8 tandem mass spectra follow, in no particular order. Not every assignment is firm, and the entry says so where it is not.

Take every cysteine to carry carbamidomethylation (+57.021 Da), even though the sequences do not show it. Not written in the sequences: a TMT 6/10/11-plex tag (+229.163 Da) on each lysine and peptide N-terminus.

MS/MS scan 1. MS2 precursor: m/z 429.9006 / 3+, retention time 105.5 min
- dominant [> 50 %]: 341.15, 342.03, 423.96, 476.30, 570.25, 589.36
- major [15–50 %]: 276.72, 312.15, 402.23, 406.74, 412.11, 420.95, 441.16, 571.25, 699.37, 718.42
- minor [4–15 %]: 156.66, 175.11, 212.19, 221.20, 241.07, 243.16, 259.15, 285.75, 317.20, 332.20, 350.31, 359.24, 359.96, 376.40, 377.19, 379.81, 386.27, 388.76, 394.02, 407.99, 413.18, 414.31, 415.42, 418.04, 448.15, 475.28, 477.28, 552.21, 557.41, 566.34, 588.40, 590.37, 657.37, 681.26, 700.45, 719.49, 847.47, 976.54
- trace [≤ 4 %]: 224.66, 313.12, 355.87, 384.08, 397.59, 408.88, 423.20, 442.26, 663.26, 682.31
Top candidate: FVLEEEHR, probability 0.99
Modifications: only the fixed ones; Observed mass: 1286.680 Da
Fragment matches: 156.66 y2²⁺ | 175.11 y1 | 221.20 y3²⁺ | 285.75 y4²⁺ | 312.15 y2 | 341.15 y5-H2O²⁺ | 350.31 y5²⁺ | 377.19 b1 | 406.74 y6²⁺ | 423.20 y3-H2O | 423.96 parent-H2O³⁺ | 441.16 y3 | 442.26 y3 13C | 476.30 b2 | 477.28 b2 13C | 552.21 y4-H2O | 557.41 b7²⁺ | 570.25 y4 | 571.25 y4 13C | 589.36 b3 | 590.37 b3 13C | 681.26 y5-H2O | 699.37 y5 | 718.42 b4 | 719.49 b4 13C | 847.47 b5 | 976.54 b6

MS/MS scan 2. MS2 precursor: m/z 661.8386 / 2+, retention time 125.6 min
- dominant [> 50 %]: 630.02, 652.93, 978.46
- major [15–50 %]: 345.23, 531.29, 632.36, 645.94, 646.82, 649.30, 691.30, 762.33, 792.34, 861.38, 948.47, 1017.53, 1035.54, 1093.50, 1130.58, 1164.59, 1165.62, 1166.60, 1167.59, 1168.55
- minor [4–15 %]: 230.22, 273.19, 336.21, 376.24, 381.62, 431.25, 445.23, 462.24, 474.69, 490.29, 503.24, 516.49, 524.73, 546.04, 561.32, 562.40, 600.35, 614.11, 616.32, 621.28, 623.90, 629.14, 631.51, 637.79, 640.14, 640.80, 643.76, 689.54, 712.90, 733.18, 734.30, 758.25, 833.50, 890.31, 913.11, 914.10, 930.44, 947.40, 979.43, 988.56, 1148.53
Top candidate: DWCAVSSIR, probability 0.99
Modifications: only the fixed ones; Observed mass: 1321.663 Da
Fragment matches: 345.23 b1 | 445.23 y4-NH3 | 462.24 y4 | 503.24 a2 | 531.29 b2 | 561.32 y5 | 562.40 y5 13C | 632.36 y6 | 652.93 parent-H2O²⁺ | 691.30 b3 | 734.30 a4 | 762.33 b4 | 792.34 y7 | 861.38 b5 | 930.44 b6-H2O | 948.47 b6 | 978.46 y8 | 979.43 y8 13C | 1017.53 b7-H2O | 1035.54 b7 | 1130.58 b8-H2O | 1148.53 b8

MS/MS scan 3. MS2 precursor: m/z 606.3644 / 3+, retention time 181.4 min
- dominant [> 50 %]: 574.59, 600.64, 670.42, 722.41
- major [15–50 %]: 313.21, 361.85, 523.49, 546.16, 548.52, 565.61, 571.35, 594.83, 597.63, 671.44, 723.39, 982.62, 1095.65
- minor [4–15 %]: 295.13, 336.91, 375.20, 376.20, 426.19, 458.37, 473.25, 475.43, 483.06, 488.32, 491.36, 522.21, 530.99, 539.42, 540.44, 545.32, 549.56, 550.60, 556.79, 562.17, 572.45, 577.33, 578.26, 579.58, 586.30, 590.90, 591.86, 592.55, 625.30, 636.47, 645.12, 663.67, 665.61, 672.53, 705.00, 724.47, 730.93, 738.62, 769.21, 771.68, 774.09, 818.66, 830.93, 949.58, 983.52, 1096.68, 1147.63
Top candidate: IDLVPTNLPHLVTR, probability 0.99
Modifications: only the fixed ones; Observed mass: 1816.071 Da
Fragment matches: 313.21 y5²⁺ | 361.85 y6²⁺ | 375.20 y3 | 458.37 b2 | 475.43 y8²⁺ | 488.32 y4 | 539.42 b8-H2O²⁺ | 548.52 b8²⁺ | 571.35 b3 | 572.45 b3 13C | 574.59 y10²⁺ | 600.64 parent-H2O³⁺ | 625.30 y5 | 665.61 b10²⁺ | 670.42 b4 | 671.44 b4 13C | 722.41 y6 | 723.39 y6 13C | 771.68 b12²⁺ | 949.58 y8 | 982.62 b7 | 983.52 b7 13C | 1095.65 b8 | 1096.68 b8 13C | 1147.63 y10

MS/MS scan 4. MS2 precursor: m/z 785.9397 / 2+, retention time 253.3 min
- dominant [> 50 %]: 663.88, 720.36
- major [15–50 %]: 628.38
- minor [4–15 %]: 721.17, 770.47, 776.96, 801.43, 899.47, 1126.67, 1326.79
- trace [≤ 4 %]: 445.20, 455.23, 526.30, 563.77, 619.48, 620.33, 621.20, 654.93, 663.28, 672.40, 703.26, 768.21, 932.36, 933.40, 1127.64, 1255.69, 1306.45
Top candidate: TIDIEPDIEALL, probability 0.90
Modifications: only the fixed ones; Observed mass: 1569.865 Da
Fragment matches: 445.20 y4 | 672.40 b4 | 770.47 y7 | 776.96 parent-H2O²⁺ | 801.43 b5 | 899.47 y8 | 1126.67 b8 | 1255.69 b9 | 1326.79 b10

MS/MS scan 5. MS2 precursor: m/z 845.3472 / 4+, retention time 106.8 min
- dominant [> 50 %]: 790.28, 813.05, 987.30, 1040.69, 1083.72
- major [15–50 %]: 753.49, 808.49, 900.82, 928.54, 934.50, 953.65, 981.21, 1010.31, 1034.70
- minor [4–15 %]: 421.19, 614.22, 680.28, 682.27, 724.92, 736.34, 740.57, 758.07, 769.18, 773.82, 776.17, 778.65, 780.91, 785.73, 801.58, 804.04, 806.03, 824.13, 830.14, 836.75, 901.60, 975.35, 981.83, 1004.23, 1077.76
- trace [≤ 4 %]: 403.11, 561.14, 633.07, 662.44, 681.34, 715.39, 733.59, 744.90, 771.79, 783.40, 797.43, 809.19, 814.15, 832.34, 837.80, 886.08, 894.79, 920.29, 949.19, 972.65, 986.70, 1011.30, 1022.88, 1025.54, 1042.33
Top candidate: AVCCEDHIHCCPAGFQCHTETGTCEL, probability 0.55
Observed mass: 3377.360 Da
Fragment matches: 421.19 y3 | 680.28 y6 | 681.34 y6 13C | 806.03 y14²⁺ | 809.19 y7 | 836.75 b11²⁺ | 900.82 b20³⁺ | 934.50 y16²⁺

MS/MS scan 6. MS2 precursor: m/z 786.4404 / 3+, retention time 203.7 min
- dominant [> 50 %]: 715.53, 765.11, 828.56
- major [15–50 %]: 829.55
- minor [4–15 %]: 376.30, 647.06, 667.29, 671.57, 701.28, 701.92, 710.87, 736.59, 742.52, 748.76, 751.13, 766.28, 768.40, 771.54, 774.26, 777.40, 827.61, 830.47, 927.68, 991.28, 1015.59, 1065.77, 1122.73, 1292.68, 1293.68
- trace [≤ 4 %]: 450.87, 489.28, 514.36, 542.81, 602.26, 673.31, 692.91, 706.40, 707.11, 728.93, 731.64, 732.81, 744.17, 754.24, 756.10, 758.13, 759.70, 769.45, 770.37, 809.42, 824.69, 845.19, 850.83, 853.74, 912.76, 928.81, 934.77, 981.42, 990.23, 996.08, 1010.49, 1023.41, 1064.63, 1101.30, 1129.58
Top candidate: GICNLLDNYHVPELIK at M+1, probability 0.99
Modifications: only the fixed ones; Observed mass: 2356.299 Da (M+1 peak)
Fragment matches: 376.30 y1 | 647.06 b9²⁺ | 671.57 y9²⁺ | 715.53 b10²⁺ | 728.93 y10²⁺ | 731.64 y4 | 765.11 b11²⁺ | 828.56 y5 | 829.55 y5 13C | 927.68 y6 | 928.81 y6 13C | 1015.59 b7 | 1064.63 y7 | 1129.58 b8 | 1292.68 b9 | 1293.68 b9 13C

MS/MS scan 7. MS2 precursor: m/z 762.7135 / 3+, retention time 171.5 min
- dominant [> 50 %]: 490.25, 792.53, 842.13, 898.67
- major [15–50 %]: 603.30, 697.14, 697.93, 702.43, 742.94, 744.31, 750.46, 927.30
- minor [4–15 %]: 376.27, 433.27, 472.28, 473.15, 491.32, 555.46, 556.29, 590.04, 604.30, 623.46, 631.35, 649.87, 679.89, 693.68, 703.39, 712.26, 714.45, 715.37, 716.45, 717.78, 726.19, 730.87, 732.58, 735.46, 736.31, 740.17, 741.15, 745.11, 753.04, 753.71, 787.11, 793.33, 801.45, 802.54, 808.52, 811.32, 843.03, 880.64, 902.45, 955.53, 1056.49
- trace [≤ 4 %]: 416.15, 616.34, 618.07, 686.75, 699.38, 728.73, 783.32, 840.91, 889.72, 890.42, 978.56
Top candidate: SSLSYEDVDCVVVIGGNSR at M+1, probability 0.90
Modifications: only the fixed ones; Observed mass: 2285.119 Da (M+1 peak)
Fragment matches: 433.27 y4 | 472.28 y5-H2O | 490.25 y5 | 491.32 y5 13C | 603.30 y6 | 702.43 y7 | 703.39 y7 13C | 742.94 b11²⁺ | 792.53 b12²⁺ | 801.45 y8 | 802.54 y8 13C | 842.13 b13²⁺ | 898.67 b14²⁺ | 927.30 b15²⁺ | 955.53 b16²⁺

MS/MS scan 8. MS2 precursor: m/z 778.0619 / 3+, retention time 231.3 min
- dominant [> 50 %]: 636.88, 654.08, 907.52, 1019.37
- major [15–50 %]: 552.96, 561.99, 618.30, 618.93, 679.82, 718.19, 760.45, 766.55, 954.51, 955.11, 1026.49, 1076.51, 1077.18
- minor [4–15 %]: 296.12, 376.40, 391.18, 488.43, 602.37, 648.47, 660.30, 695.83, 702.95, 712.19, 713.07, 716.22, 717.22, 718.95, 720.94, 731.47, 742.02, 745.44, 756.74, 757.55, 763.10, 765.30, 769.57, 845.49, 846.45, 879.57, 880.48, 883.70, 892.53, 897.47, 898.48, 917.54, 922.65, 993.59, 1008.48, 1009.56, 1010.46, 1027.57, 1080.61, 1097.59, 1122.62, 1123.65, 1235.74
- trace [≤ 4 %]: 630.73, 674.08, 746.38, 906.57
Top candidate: CLELFTELAEDKENY, probability 0.99
Modifications: only the fixed ones; Observed mass: 2331.164 Da
Fragment matches: 296.12 y2 | 552.96 b7-H2O²⁺ | 561.99 b7²⁺ | 618.30 b8²⁺ | 654.08 b9²⁺ | 718.19 b10²⁺ | 720.94 y10²⁺ | 745.44 b4 | 746.38 b4 13C | 892.53 b5 | 897.47 y5 | 898.48 y5 13C | 954.51 b12²⁺ | 993.59 b6 | 1008.48 y6-H2O | 1009.56 y6-NH3 | 1019.37 b13²⁺ | 1026.49 y6 | 1027.57 y6 13C | 1076.51 b14²⁺ | 1097.59 y7 | 1122.62 b7 | 1123.65 b7 13C | 1235.74 b8

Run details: Sampled organism(s): Rattus norvegicus. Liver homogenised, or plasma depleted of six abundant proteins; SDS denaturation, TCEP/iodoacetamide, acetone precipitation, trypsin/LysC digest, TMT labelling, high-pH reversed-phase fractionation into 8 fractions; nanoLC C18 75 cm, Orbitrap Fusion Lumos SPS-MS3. The sample: strain: Han Wistar (RjHan:WI); time: 12 weeks on diet; diet: CDAA and CSAA animals mixed in one TMT plex. Peptides were produced with trypsin as the protease. Fragmentation by CID; spectra measured on Orbitrap Fusion Lumos. Fragment tolerance: 0.5 m/z.